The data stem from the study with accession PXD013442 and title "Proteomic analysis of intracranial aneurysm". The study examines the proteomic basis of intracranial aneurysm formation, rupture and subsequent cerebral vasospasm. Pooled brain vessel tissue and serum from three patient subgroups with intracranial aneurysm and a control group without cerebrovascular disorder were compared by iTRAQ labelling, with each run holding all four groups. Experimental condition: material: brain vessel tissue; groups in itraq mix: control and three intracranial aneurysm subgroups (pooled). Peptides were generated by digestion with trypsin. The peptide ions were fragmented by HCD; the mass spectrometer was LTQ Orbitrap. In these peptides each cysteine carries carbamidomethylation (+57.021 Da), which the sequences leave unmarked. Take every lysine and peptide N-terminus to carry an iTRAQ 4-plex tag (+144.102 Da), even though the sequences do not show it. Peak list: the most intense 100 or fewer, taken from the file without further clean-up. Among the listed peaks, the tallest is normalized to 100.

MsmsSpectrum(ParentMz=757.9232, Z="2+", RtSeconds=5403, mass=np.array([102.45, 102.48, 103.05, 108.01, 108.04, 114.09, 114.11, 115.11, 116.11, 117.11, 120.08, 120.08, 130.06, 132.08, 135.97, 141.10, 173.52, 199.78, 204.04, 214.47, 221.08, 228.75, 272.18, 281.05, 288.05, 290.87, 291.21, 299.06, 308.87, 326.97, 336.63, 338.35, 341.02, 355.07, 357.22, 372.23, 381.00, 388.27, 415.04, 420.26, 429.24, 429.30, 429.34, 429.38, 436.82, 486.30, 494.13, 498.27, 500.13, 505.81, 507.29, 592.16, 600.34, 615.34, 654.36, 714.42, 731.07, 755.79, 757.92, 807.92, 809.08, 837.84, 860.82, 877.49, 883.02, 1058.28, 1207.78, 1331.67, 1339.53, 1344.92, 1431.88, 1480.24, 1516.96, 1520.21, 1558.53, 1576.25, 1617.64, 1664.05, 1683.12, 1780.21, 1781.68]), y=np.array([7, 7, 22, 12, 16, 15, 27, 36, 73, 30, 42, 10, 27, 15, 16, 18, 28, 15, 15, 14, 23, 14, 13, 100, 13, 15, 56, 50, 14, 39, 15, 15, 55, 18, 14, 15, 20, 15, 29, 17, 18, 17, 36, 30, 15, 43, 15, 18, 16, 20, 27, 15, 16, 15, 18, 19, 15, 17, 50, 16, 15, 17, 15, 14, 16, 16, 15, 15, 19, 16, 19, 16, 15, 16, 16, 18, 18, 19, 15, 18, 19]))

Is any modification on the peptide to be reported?
Negative.

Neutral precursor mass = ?
The value is 1513.832 Da, the product of (m/z − 1.00728) and 2.

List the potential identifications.
- LLDEVFFSEK - 0.99

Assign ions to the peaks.
114.11 = reporter ion, 115.11 = reporter ion, 116.11 = reporter ion, 117.11 = reporter ion, 120.08 = Imm-F, 291.21 = y1, 420.26 = y2, 486.30 = b3, 507.29 = y3, 615.34 = b4, 654.36 = y4, 714.42 = b5, 757.92 = parent^2

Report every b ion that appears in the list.
b3, b4 and b5.

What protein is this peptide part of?
Proteasome subunit alpha type-4 (PSMA4, P25789), residues 55 to 64.

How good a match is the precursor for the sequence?
The computed m/z is 757.9209; the error is therefore +3.1 ppm.